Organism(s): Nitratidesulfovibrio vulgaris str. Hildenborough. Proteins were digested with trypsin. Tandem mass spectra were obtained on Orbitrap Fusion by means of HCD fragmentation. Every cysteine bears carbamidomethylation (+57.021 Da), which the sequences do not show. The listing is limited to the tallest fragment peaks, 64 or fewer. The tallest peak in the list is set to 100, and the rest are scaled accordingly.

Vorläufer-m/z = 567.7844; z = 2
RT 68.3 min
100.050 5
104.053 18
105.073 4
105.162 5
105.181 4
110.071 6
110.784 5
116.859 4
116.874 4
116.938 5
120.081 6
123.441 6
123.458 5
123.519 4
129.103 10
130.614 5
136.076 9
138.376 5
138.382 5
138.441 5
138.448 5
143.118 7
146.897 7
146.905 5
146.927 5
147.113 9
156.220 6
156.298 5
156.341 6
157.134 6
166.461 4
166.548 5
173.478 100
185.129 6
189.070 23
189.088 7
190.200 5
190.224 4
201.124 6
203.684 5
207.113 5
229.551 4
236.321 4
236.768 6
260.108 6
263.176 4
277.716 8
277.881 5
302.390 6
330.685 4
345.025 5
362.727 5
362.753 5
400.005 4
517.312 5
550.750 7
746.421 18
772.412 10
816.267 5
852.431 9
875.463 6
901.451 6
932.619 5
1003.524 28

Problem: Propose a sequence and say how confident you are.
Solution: MGAETFHTLK, probability 99%

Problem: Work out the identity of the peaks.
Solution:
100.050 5 ?
104.053 18 immonium M
105.073 4 ?
105.162 5 ?
105.181 4 ?
110.071 6 immonium H
110.784 5 ?
116.859 4 ?
116.874 4 ?
116.938 5 ?
120.081 6 immonium F
123.441 6 ?
123.458 5 ?
123.519 4 ?
129.103 10 y1-H2O
130.614 5 ?
136.076 9 ?
138.376 5 ?
138.382 5 ?
138.441 5 ?
138.448 5 ?
143.118 7 ?
146.897 7 ?
146.905 5 ?
146.927 5 ?
147.113 9 y1
156.220 6 ?
156.298 5 ?
156.341 6 ?
157.134 6 ?
166.461 4 ?
166.548 5 ?
173.478 100 ?
185.129 6 ?
189.070 23 b2
189.088 7 ?
190.200 5 ?
190.224 4 ?
201.124 6 ?
203.684 5 ?
207.113 5 ?
229.551 4 ?
236.321 4 ?
236.768 6 ?
260.108 6 b3
263.176 4 ?
277.716 8 ?
277.881 5 ?
302.390 6 ?
330.685 4 ?
345.025 5 ?
362.727 5 ?
362.753 5 ?
400.005 4 ?
517.312 5 ?
550.750 7 ?
746.421 18 y6
772.412 10 ?
816.267 5 ?
852.431 9 ?
875.463 6 y7
901.451 6 ?
932.619 5 ?
1003.524 28 y9